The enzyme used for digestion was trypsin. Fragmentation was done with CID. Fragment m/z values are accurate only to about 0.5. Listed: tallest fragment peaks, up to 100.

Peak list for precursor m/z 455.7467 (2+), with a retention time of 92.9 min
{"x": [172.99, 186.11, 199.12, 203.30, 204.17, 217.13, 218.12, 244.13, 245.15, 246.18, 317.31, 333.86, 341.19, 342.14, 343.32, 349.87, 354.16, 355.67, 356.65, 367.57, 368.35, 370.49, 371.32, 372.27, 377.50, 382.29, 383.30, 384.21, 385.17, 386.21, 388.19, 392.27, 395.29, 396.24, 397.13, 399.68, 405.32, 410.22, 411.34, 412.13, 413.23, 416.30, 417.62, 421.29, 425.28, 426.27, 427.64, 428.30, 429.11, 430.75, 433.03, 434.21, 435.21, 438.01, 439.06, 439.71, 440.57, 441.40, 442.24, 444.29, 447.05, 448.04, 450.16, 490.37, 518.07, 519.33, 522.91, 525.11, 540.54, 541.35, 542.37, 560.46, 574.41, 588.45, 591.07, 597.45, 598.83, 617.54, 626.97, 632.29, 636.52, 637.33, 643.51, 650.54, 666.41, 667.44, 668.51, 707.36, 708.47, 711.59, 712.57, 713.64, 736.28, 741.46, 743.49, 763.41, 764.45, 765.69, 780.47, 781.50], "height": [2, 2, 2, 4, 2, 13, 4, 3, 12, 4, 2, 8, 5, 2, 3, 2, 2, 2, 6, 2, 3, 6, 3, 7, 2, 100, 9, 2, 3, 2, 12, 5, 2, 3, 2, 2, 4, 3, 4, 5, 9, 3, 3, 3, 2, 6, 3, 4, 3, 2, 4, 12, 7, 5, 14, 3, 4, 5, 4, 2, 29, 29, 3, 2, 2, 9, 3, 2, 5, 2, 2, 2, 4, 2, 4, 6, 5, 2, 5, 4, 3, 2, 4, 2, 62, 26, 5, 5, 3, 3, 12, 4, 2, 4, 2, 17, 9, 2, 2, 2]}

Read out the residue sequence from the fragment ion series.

Precursor: m/z 455.7467; charge: 2+; neutral mass: 909.479 Da.

y ladder from the C-terminus, baseline water + proton = 19.018:
y2 204.17: +185.15 = a mass that would fit A + N, or G + K/Q
y4 388.19: +184.02 = a mass that would fit A + L/I, or P + S
y5 519.33: +131.14 = M
y6 666.41: +147.08 = F
y7 763.41: +97.00 = P
Step from the final y ion to the whole peptide (MH+): 147.08 = F

Reading the b ions from the N-terminus, with a proton (1.007) as the start:
b2 245.15: +244.14 = a mass that would fit D + E, or F + P, or L/I + M, or M(+15.99) + P
b3 392.27: +147.12 = F
b? 707.36: +315.09 = a mass that would fit E + W
b? 764.45: +57.09 = G
Whole peptide (MH+, less water) minus the last b ion: 128.03 = K/Q

That gives FPFM[gap 184.02]G(K/Q); these steps do not settle the rest.

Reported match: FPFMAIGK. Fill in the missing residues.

184.02: AI, 184.121 by calculation
Its calculated mass is 909.478 Da, and the precursor gives 909.479.

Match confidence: confident, 99%
Marked peaks:
204.17 → y(2) +GK
388.19 → y(4) +AI
519.33 → y(5) +M
666.41 → y(6) +F
763.41 → y(7) +P
382.29 → y(7)++
245.15 → b(2) +FP
392.27 → b(3) +F
707.36 → b(6) +MAI
764.45 → b(7) +G
217.13 → a(2)
447.05 → precursor-H2O++
667.44 → y(6) M+1